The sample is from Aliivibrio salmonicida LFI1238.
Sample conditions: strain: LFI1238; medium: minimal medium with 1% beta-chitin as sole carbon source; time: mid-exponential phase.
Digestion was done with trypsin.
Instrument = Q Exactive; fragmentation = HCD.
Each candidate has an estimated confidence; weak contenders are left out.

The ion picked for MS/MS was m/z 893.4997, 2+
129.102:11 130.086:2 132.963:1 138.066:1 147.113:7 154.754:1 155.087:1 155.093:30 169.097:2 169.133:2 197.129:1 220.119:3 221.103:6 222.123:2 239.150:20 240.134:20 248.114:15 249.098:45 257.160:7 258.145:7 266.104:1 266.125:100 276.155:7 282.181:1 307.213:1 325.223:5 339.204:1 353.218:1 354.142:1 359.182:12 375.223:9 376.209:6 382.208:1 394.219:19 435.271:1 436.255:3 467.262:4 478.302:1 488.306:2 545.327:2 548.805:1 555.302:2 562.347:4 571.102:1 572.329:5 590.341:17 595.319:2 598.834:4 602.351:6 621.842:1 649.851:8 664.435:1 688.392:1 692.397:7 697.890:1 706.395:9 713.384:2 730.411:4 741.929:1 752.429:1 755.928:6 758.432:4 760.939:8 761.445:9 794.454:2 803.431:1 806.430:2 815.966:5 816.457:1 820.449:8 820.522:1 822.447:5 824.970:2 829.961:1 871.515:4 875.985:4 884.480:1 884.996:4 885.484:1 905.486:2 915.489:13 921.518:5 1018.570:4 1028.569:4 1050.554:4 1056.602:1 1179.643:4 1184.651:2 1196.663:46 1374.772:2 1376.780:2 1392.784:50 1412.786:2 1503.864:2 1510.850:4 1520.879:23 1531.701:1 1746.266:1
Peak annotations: 147.113 [y1 +K], 276.155 [y2 +E], 375.223 [y3 +V], 488.306 [y4 +I], 545.327 [y5 +G], 602.351 [y6 +G], 730.411 [y7 +Q], 915.489 [y9 +GQ], 1028.569 [y10 +L], 1196.663 [y12 +PA], 598.834 [y12 2+], 1392.784 [y14 +PV], 1520.879 [y15 +K], 760.939 [y15 2+], 824.970 [y16 2+ +Q], 266.125 [b2 +HQ], 394.219 [b3 +K], 590.341 [b5 +PV], 758.432 [b7 +PA], 871.515 [b8 +L], 1056.602 [b10 +GQ], 1184.651 [b11 +Q], 649.851 [b13 2+ +GG], 706.395 [b14 2+ +I], 1510.850 [b15 +V], 755.928 [b15 2+], 820.449 [b16 2+ +E], 129.102 [y1-H2O], 130.086 [y1-NH3], 258.145 [y2-H2O], 713.384 [y7-NH3], 1179.643 [y12-NH3], 1374.772 [y14-H2O], 1503.864 [y15-NH3], 752.429 [y15-NH3 2+], 815.966 [y16-H2O 2+], 816.457 [y16-NH3 2+], 248.114 [b2-H2O], 249.098 [b2-NH3], 376.209 [b3-H2O], 572.329 [b5-H2O], 562.347 [a5], 884.996 [precursor-NH3 2+], 169.097 [internal PA], 169.133 [internal PV-CO], 197.129 [internal PV], 257.160 [internal QK], 282.181 [internal PAL], 325.223 [internal KPV], 339.204 [internal PALG], 467.262 [internal PALGQ], 478.302 [internal PVPAL], 595.319 [internal PALGQQ], 761.445 [y15 2+ isotope]
Proposed peptide: HQKPVPALGQQGGIVEK
Match confidence: 0.99
Molecular formula: C79H132N24O23 | Error: -2.7 ppm | Bond coverage: 13 of 16 | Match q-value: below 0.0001 | Source protein: Large ribosomal subunit protein uL24 (rplX, B6EPT6) | Location: 45-61 | Order taken from the database: P4-V5, P6-A7, G9-Q10